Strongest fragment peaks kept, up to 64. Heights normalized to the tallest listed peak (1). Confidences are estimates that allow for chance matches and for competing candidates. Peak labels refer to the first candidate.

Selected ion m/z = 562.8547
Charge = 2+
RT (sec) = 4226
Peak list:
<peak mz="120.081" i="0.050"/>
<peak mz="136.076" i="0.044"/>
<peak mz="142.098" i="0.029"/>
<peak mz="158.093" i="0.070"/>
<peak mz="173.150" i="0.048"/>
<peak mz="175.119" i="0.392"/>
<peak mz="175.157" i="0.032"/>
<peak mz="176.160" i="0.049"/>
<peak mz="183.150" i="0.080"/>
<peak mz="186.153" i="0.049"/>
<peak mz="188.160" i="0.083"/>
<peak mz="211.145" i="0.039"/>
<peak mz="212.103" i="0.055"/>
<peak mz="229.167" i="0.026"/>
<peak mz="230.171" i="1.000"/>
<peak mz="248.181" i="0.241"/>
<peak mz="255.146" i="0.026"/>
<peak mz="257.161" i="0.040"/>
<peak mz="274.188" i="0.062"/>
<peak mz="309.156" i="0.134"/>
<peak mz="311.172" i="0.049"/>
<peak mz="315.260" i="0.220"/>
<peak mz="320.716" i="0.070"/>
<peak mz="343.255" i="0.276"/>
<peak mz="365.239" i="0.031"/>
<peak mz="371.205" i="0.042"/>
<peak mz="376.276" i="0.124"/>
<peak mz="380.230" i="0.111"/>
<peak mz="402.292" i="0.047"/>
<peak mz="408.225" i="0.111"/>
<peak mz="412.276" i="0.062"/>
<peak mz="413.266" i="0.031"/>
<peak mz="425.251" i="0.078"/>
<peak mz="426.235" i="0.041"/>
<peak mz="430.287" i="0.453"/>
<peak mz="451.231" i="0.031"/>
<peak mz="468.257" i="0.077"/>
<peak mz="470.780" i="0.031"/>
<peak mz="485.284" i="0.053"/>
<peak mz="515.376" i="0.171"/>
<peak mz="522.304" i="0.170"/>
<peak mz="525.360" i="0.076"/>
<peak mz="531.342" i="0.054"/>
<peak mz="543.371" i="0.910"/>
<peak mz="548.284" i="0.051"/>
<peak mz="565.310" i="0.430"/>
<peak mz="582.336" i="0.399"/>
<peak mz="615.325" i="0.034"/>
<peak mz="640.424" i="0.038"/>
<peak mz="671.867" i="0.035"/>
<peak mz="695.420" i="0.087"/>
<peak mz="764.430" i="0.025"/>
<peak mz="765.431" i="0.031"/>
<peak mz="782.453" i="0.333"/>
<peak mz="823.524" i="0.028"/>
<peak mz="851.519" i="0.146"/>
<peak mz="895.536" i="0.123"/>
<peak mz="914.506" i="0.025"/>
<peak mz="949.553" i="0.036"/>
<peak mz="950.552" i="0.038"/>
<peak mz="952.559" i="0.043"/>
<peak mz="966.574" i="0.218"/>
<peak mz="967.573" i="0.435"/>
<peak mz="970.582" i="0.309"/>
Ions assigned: y1+ +R = 175.119; y2+ +V = 274.188; y4+ +PN = 485.284; y5+ +P = 582.336; y6+ +L = 695.420; y7+ +S = 782.453; b1+ +[TMT6plex]-L = 343.255; b2+ +S = 430.287; b3+ +L = 543.371; b4+ +P = 640.424; b6+ +PN = 851.519; y1-NH3+ = 158.093; y2-NH3+ = 257.161; y3-NH3+ = 371.205; y4-NH3+ = 468.257; y5-NH3+ = 565.310; y7-NH3+ = 765.431; b2-H2O+ = 412.276; b3-H2O+ = 525.360; a1+ = 315.260; a2+ = 402.292; a3+ = 515.376; a6+ = 823.524; int LP-CO = 183.150; int LP = 211.145; int PN = 212.103; int PPN = 309.156; int PNV = 311.172; int PPNV = 408.225; intact tag = 230.171
Suggested sequence: [TMT6plex]-LSLPPNVR
Est. probability: 0.99
Mods: a TMT 6/10/11-plex tag on the N-terminus
Molecular formula: C48[13C]4H90N13[15N]O13
Explained intensity: 68%

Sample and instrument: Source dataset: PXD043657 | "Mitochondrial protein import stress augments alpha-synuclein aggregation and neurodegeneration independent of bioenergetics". In terms of species, the sample is from Mus musculus. Sample details: material: spinal cord, Triton X-100 insoluble fraction; extract: 0.5% Triton X-100 insoluble fraction. The peptides result from digestion with trypsin. For these measurements the instrument was Orbitrap Fusion Lumos.